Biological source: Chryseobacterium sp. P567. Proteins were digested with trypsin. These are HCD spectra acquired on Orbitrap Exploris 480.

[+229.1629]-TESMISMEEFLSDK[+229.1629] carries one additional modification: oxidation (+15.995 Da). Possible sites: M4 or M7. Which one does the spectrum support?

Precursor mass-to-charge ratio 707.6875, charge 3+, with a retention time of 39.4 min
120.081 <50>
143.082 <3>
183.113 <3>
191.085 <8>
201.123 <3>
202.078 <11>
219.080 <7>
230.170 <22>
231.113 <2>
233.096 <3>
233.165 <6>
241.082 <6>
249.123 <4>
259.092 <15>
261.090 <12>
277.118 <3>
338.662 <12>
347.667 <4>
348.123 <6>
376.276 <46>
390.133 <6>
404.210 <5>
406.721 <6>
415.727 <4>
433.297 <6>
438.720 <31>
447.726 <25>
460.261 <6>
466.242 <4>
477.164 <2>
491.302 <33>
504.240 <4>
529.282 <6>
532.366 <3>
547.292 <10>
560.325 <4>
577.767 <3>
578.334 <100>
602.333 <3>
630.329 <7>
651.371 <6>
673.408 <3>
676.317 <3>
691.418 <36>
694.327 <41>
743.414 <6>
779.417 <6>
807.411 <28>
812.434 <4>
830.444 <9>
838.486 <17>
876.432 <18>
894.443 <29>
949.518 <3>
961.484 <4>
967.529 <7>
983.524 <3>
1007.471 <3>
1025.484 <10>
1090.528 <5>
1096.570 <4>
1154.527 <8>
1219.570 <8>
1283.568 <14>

Supporting ion data: b4 at 694.327, b5 at 807.411 and b6 at 894.443. Fit: M4, not M7. M4 is the site: [+229.1629]-TESM[+15.9949]ISMEEFLSDK[+229.1629].

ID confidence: 99%
Identified fragments: 376.276 y1, 491.302 y2, 578.334 y3, 691.418 y4, 838.486 y5, 967.529 y6, 1096.570 y7, 460.261 b2, 547.292 b3, 694.327 b4, 807.411 b5, 894.443 b6, 1025.484 b7, 1154.527 b8, 1283.568 b9, 560.325 y3-H2O, 673.408 y4-H2O, 949.518 y6-H2O, 529.282 b3-H2O, 630.329 b4-CH4SO, 676.317 b4-H2O, 743.414 b5-CH4SO, 830.444 b6-CH4SO, 876.432 b6-H2O, 961.484 b7-CH4SO, 1007.471 b7-H2O, 1090.528 b8-CH4SO, 1219.570 b9-CH4SO, 779.417 a5, 183.113 internal IS-H2O, 191.085 internal SM-CO, 201.123 internal IS, 219.080 internal SM, 233.096 internal ME-CO, 241.082 internal EE-H2O, 249.123 internal EF-CO, 259.092 internal EE, 261.090 internal ME, 277.118 internal EF, 348.123 internal SME, 390.133 internal MEE, 477.164 internal SMEE, 120.081 Imm-F, 230.170 whole tag